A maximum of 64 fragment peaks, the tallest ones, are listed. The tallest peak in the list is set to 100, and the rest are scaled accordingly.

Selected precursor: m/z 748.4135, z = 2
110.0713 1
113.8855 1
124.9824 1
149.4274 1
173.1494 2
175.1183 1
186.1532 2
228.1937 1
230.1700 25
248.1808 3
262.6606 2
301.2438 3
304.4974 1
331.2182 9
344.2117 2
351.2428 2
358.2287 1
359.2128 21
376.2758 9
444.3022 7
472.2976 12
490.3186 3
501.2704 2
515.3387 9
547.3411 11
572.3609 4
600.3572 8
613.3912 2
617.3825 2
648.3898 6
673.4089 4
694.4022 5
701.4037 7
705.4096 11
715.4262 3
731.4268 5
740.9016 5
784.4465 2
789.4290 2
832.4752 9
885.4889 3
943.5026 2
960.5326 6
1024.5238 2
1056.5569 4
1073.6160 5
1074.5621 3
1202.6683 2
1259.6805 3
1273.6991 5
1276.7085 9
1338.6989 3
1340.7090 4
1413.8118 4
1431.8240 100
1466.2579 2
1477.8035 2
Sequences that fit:
1) [TMT6plex]-EIQTM[Oxidation]TGNK[TMT6plex]	confident, 99%
Modifications: a TMT 6/10/11-plex tag on the N-terminus, oxidation on M5 and a TMT 6/10/11-plex tag on K9
Matched intensity: 44%
Cleavages seen: 8 of 8
Source protein: NADP-retinol dehydrogenase (RDH11, A0A8C0SC24)
Position in protein: 84-92
Taxon: Canis lupus
Neutral mass: 1494.812 Da
Residues the ladder does not order: none
Assigned peaks:
y1	376.2758
y2	490.3186
y3	547.3411
y4	648.3898
y7	1024.5238
b1	359.2128
b2	472.2976
b3	600.3572
b4	701.4037
y5-CH4SO	731.4268
y6-CH4SO	832.4752
y7-CH4SO	960.5326
y8-CH4SO	1073.6160
b5-CH4SO	784.4465
b6-CH4SO	885.4889
b8-CH4SO	1056.5569
a1	331.2182
a2	444.3022
a3	572.3609
a4	673.4089
intact tag	230.1700

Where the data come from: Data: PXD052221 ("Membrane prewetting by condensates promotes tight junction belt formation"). Organism(s): Canis lupus familiaris. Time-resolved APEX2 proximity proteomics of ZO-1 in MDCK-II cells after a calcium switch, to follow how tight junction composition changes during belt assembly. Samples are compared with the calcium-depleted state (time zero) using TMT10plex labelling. Sample conditions: strain: MDCK-II. Digestion protease: trypsin. Data were collected on Orbitrap Fusion Lumos.